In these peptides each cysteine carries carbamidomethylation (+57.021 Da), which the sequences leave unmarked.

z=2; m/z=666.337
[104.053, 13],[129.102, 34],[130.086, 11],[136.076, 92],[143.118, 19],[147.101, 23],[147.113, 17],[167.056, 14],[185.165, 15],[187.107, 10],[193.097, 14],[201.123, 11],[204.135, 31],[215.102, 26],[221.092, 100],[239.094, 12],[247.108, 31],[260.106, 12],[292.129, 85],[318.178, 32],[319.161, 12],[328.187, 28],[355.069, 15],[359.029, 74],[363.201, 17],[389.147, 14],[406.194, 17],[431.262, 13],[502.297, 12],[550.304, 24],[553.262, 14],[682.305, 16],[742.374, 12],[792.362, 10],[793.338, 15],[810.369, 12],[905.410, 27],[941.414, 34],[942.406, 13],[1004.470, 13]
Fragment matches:
147.113,y1 +K
318.178,y3 +GN
431.262,y4 +I
502.297,y5 +A
905.410,y8 +NCE
1004.470,y9 +V
215.102,b2 +VD
328.187,b3 +L
129.102,y1-H2O
130.086,y1-NH3
187.107,a2
Top candidate: VDLVNCEAIGNK [99%]
Explained intensity: 22%
Protein match: Right handed beta helix domain-containing protein (CHLRE_17g731500v5, A0A2K3CR08)
Species: Chlamydomonas reinhardtii
Order not shown by the fragments: V1-D2, N5-E7, G10-N11

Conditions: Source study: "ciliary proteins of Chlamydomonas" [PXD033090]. The sample was obtained from Chlamydomonas reinhardtii. Experimental condition: strain: 21gr (CC-1690, mt+); genotype: wild type; material: cilia. Digested with trypsin. How were the spectra acquired? On Q Exactive HF, using HCD.